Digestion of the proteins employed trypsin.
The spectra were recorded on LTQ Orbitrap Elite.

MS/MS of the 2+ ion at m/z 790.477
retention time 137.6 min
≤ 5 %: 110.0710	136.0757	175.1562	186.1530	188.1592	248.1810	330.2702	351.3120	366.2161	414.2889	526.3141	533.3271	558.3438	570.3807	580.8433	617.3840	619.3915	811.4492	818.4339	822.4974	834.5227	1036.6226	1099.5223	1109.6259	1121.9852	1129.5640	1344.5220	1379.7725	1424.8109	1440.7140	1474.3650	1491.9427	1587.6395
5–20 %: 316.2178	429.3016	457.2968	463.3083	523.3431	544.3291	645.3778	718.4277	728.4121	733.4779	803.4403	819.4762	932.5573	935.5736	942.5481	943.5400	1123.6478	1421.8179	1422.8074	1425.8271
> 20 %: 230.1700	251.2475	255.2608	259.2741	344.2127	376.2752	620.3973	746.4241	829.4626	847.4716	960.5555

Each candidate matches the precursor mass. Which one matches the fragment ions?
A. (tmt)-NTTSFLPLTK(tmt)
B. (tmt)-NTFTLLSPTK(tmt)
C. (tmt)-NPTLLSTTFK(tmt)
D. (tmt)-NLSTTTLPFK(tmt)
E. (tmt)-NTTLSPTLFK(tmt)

Pick D, (tmt)-NLSTTTLPFK(tmt). Matched b and y ions: 2 for A, 2 for B, 3 for C, 15 for D and 5 for E.

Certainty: 99%
What each peak is: {"y3": 620.3973, "tag ion": 230.1700, "b6": 847.4716, "b1": 344.2127, "y1": 376.2752, "b6-H2O": 829.4626, "b7": 960.5555, "b5": 746.4241, "b2": 457.2968, "y4": 733.4779, "b4": 645.3778, "b3": 544.3291, "a2": 429.3016, "a7": 932.5573, "y8": 1123.6478, "b7-H2O": 942.5481, "a6": 819.4762, "a1": 316.2178, "b5-H2O": 728.4121, "y2": 523.3431, "a5": 718.4277, "y6": 935.5736, "a4": 617.3840, "y7": 1036.6226, "y5": 834.5227, "b3-H2O": 526.3141}